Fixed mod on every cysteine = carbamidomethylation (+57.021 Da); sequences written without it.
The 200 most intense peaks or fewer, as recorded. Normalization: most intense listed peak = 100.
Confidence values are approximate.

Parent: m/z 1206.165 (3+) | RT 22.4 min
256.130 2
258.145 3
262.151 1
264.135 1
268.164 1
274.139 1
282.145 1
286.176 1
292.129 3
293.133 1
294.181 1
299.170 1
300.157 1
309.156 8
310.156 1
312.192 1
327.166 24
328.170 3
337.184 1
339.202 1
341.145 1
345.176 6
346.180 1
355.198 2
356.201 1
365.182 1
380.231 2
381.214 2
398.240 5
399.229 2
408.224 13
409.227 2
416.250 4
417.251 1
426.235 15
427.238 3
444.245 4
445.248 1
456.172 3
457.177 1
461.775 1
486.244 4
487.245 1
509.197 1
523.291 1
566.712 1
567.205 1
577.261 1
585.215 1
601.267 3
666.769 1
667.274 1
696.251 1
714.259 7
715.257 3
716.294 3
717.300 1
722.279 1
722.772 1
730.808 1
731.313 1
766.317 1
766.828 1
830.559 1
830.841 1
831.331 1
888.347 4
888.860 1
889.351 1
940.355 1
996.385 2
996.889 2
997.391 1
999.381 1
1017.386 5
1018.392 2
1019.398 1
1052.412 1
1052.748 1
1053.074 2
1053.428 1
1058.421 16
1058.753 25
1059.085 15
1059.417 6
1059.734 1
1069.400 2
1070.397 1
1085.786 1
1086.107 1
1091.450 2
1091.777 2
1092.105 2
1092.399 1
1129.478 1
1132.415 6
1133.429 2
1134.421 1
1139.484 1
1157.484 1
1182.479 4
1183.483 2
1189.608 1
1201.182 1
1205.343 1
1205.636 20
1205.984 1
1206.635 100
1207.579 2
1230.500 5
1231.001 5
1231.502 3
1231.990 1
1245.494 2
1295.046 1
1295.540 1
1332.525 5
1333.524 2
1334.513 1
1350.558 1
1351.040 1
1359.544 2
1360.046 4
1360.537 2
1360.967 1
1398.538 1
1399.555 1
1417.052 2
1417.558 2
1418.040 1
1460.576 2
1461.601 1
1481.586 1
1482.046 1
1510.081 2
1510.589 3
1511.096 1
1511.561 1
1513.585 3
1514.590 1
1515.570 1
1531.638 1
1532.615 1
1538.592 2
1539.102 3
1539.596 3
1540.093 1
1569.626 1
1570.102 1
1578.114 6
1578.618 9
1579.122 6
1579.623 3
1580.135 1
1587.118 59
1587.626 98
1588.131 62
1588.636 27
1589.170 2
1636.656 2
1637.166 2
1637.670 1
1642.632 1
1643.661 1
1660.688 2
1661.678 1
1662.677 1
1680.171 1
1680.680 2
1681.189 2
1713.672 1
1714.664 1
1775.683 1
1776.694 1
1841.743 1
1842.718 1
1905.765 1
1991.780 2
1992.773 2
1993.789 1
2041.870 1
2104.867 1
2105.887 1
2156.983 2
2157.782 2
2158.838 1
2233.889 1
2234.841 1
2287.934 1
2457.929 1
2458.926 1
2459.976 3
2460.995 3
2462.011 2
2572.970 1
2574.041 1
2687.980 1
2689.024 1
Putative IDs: {"ASVSVPGGEDEEPEEISEDEAQSIDEGDDDSHSR": "99%"}
Formula: C143H218N40O70; Cleavages seen: 27 of 33; Order not shown by the fragments: S2-V3, P13-E14, S17-E18, S31-H32, S33-R34
Assignments: y2 +SR = 262.151, y4 +SH = 486.244, y5 +D = 601.267, y6 +D = 716.294, y7 +D = 831.331, y8 +G = 888.347, y9 +E = 1017.386, y9(2+) = 509.197, y10 +D = 1132.415, y10(2+) = 566.712, y11 +I = 1245.494, y12 +S = 1332.525, y12(2+) = 666.769, y13 +Q = 1460.576, y13(2+) = 730.808, y14 +A = 1531.638, y14(2+) = 766.317, y15 +E = 1660.688, y15(2+) = 830.841, y16 +D = 1775.683, y18 +SE = 1991.780, y18(2+) = 996.385, y19 +I = 2104.867, y20 +E = 2233.889, y22 +PE = 2459.976, y22(2+) = 1230.500, y24(2+) +EE = 1359.544, y25(2+) +D = 1417.052, y26(2+) +E = 1481.586, y27(2+) +G = 1510.081, y28(2+) +G = 1538.592, y29(2+) +P = 1587.118, y30(2+) +V = 1636.656, y31(2+) +S = 1680.171, y33(3+) +SV = 1182.479, b3 +ASV = 258.145, b4 +S = 345.176, b5 +V = 444.245, b12 = 1157.484, y5-H2O(2+) = 292.129, y9-H2O = 999.381, y13-NH3(2+) = 722.279, y15-H2O = 1642.632, y15-NH3 = 1643.661, y24-NH3(2+) = 1351.040, y29-H2O(2+) = 1578.114, b4-H2O = 327.166, b5-H2O = 426.235, b6-H2O = 523.291, b12-H2O = 1139.484, a5 = 416.250, internal SVS-H2O = 256.130, internal VSV-H2O = 268.164, internal SVS = 274.139, internal VSV = 286.176, internal PGGE = 341.145, internal PGGED = 456.172, internal PGGEDE = 585.215, b4-H2O 13C = 328.170, b4 13C = 346.180, a5 13C = 417.251, b5-H2O 13C = 427.238, b5 13C = 445.248, internal PGGED 13C = 457.177, y4 13C = 487.245, y12(2+) 13C = 667.274, y6 13C = 717.300, y13(2+) 13C = 731.313, y8 13C = 889.351, y18(2+) 13C = 996.889, y18(2+) 13C2 = 997.391, y9 13C = 1018.392, y9 13C2 = 1019.398, y22(2+) 13C = 1231.001, y22(2+) 13C2 = 1231.502, y12 13C = 1333.524, y24(2+) 13C = 1360.046, y24(2+) 13C2 = 1360.537, y25(2+) 13C = 1417.558, y27(2+) 13C = 1510.589, y27(2+) 13C2 = 1511.096, y28(2+) 13C = 1539.102, y28(2+) 13C2 = 1539.596, y28(2+) 13C3 = 1540.093, y29-H2O(2+) 13C = 1578.618, y29-H2O(2+) 13C2 = 1579.122, y29-H2O(2+) 13C3 = 1579.623, y29(2+) 13C = 1587.626, y29(2+) 13C2 = 1588.131, y29(2+) 13C3 = 1588.636, y30(2+) 13C = 1637.166, y30(2+) 13C2 = 1637.670, y15 13C = 1661.678, y15 13C2 = 1662.677, y31(2+) 13C = 1680.680, y31(2+) 13C2 = 1681.189, y16 13C = 1776.694, y18 13C = 1992.773, y18 13C2 = 1993.789, y19 13C = 2105.887, y22 13C = 2460.995, y22 13C2 = 2462.011

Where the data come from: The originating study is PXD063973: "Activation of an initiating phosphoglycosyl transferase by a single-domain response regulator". The sample derives from Myxococcus xanthus DK 1622. Experimental condition: strain: DK1622 background; material: cells. Enzyme used for proteolysis: trypsin. Instrument = Orbitrap Exploris 480; fragmentation = HCD.